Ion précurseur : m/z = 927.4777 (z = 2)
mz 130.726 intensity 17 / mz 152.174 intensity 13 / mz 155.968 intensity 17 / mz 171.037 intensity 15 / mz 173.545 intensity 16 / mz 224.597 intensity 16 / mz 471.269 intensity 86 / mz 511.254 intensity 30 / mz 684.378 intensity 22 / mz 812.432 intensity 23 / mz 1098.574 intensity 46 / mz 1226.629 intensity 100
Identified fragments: 471.269 -> y4+ | 684.378 -> y7+ | 812.432 -> y8+ | 1098.574 -> y12+ | 1226.629 -> y13+ | 511.254 -> b5-H2O+
Top hit: VVDNTVQGSAAQAAAPAQR 90%
Theoretical neutral mass: 1852.9391 Da
Precursor mass error: +0.9 ppm
Intensity explained: 76%
Bond coverage: 5 of 18
Taxon: Pseudomonas aeruginosa
Order taken from the database: V1-V6, G8-A11, P16-R19

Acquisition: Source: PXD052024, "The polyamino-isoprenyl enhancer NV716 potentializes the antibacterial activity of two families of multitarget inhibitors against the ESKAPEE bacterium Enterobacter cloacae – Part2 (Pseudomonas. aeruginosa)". Material from Pseudomonas aeruginosa BWHPSA046 was analysed. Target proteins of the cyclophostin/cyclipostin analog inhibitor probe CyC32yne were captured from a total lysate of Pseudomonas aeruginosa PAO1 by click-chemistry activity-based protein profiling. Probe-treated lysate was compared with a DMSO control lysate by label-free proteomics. Sample details: strain: PAO1; material: total cell lysate; extract: streptavidin enrichment of desthiobiotin-clicked proteins. The proteins were cleaved with trypsin. The mass spectrometer was Q Exactive Plus. The software merged each recognised isotope cluster into one peak at charge 1.